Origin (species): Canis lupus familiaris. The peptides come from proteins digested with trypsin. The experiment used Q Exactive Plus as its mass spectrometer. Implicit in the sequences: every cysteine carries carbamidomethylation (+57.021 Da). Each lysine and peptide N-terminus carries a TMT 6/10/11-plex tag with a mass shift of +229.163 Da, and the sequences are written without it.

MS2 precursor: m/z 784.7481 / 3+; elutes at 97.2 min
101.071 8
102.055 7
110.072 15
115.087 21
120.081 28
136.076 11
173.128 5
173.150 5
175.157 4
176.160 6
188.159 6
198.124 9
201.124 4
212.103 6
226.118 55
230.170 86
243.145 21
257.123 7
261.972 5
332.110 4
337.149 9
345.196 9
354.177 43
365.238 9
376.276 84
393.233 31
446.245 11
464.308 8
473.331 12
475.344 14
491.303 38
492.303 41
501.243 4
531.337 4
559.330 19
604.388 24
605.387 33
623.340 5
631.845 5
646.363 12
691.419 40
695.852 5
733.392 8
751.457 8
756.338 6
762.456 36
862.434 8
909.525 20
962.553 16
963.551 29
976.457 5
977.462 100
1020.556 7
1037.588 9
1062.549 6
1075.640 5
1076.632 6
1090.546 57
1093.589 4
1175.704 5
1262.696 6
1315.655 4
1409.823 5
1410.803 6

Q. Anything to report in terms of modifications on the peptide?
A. None.

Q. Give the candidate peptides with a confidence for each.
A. DTISSEDLPQQFASLDK
Assignment confidence: 99%

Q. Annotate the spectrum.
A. 101.071 Q immonium; 102.055 E immonium; 120.081 F immonium; 173.128 int(IS-28); 198.124 int(PQ-28); 201.124 int(IS); 226.118 int(PQ); 230.170 intact tag; 257.123 int(QQ); 332.110 int(SED); 345.196 b1; 354.177 int(PQQ); 376.276 y1; 446.245 b2; 491.303 y2; 501.243 int(PQQF); 531.337 a3; 559.330 b3; 604.388 y3; 623.340 y9-17^2+; 631.845 y9^2+; 646.363 b4; 691.419 y4; 733.392 b5; 762.456 y5; 862.434 b6; 909.525 y6; 977.462 b7; 1020.556 y7-17; 1037.588 y7; 1062.549 a8; 1090.546 b8; 1262.696 y9; 1315.655 b10

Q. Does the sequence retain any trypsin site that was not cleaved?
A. There are none.